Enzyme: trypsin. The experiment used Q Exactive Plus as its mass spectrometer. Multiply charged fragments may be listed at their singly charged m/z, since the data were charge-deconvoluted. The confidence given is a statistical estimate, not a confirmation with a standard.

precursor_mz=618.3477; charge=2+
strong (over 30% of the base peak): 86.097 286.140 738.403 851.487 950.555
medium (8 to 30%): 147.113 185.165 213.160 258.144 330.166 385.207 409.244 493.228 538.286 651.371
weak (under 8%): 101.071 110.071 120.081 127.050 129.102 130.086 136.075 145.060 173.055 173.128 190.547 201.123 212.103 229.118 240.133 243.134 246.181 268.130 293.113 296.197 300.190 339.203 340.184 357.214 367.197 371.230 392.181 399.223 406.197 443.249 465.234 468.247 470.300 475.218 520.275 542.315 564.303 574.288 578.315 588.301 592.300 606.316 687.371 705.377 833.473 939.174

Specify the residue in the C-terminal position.
Lysine, written K.

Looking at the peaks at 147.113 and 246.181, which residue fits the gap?
Difference 99.068, in line with valine (V) (residue mass 99.068).

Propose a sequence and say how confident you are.
GDIVLSLEYVK
Match confidence: 99%
Not ruled out: none found

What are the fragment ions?
imm. L/I (86.10), y1-H2O (129.10), y1-NH3 (130.09), imm. Y (136.08), a2 (145.06), y1 (147.11), b2 (173.06), int(LS-CO) (173.13), int(IV-CO) (185.17), int(LS) (201.12), int(IV) (213.16), int(DI) (229.12), int(LE) (243.13), y2 (246.18), a3 (258.14), b3-H2O (268.13), b3 (286.14), int(EY) (293.11), int(VLS) (300.19), int(SLE) (330.17), a4 (357.21), b4-H2O (367.20), b4 (385.21), int(EYV) (392.18), int(LEY) (406.20), y3 (409.24), int(LSLE) (443.25), int(SLEY) (493.23), y4-H2O (520.28), y4 (538.29), y5 (651.37), y6 (738.40), y7-H2O (833.47), y7 (851.49), y8 (950.56)

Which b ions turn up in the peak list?
b2, b3 and b4.

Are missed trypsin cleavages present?
None were missed.